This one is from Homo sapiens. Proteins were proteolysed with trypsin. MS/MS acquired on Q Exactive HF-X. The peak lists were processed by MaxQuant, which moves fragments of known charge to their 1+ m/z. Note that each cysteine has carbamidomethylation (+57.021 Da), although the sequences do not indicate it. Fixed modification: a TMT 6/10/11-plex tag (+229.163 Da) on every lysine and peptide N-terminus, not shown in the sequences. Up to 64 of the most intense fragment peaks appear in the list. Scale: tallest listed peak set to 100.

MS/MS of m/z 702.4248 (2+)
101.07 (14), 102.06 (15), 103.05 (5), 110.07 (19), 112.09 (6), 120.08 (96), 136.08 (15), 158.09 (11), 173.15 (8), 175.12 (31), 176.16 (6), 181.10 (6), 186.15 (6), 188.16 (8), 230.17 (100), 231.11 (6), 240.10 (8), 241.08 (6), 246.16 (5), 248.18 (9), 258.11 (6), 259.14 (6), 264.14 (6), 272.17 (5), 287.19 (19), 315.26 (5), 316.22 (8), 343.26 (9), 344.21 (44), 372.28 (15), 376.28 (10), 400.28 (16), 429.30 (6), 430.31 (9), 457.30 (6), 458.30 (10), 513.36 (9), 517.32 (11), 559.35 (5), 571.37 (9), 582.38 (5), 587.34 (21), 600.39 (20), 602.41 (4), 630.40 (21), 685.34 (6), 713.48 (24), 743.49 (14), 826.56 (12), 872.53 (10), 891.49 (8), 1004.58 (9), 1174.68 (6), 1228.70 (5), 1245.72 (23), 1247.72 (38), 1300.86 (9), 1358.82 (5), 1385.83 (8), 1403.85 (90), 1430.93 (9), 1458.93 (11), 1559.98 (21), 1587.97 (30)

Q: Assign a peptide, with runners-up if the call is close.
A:
* GILSLIQSSTR: 99%

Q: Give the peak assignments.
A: 175.12 [y_1 +R] | 891.49 [y_8] | 1004.58 [y_9 +L] | 287.19 [b_1 +G] | 400.28 [b_2 +I] | 513.36 [b_3 +L] | 600.39 [b_4 +S] | 713.48 [b_5 +L] | 826.56 [b_6 +I] | 158.09 [y_1-NH3] | 259.14 [y_2-NH3] | 582.38 [b_4-H2O] | 372.28 [a_2] | 1403.85 [prec] | 101.07 [immonium Q] | 112.09 [immonium R-NH3] | 230.17 [tag ion]

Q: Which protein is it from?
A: Mitochondrial fission factor (MFF, Q9GZY8), residues 226 to 236.

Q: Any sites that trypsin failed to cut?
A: Count: 0.